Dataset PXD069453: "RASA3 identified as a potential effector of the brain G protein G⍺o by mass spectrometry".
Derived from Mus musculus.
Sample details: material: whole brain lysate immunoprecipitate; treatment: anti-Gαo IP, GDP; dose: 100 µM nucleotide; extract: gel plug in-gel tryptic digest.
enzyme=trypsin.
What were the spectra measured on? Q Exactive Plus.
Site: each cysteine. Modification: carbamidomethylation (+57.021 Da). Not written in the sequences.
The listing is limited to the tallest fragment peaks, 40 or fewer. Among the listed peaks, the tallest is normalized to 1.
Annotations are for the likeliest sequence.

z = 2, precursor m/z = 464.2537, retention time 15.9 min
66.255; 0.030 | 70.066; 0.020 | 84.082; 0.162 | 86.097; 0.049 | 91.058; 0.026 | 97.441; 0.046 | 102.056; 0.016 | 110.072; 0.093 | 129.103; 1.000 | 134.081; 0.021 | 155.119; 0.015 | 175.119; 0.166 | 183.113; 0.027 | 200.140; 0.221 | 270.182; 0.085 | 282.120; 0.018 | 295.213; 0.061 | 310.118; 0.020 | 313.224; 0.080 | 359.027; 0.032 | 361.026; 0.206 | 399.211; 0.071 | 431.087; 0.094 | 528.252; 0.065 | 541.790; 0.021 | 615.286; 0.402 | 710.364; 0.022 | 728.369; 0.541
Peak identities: Imm-K-NH3 = 84.082 | Imm-L/I = 86.097 | Imm-E = 102.056 | Imm-H = 110.072 | y1+ = 175.119 | b2-NH3+ = 183.113 | b2+ = 200.140 | b3-H2O+ = 295.213 | b3+ = 313.224 | y3+ = 399.211 | y4+ = 528.252 | y5+ = 615.286 | y6-H2O+ = 710.364 | y6+ = 728.369
Suggested sequence: AKLSESHR
Conf.: firm, 99%
Modified residues: none
Elemental formula: C38H66N14O13
Calculated monoisotopic mass: 926.4934 Da
Precursor mass error: -0.6 ppm
Explained intensity: 55%
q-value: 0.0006
From protein: Spectrin alpha chain, non-erythrocytic 1 (Sptan1, P16546)
Neutral mass: 926.493 Da
Order not shown by the fragments: A1-K2, S6-H7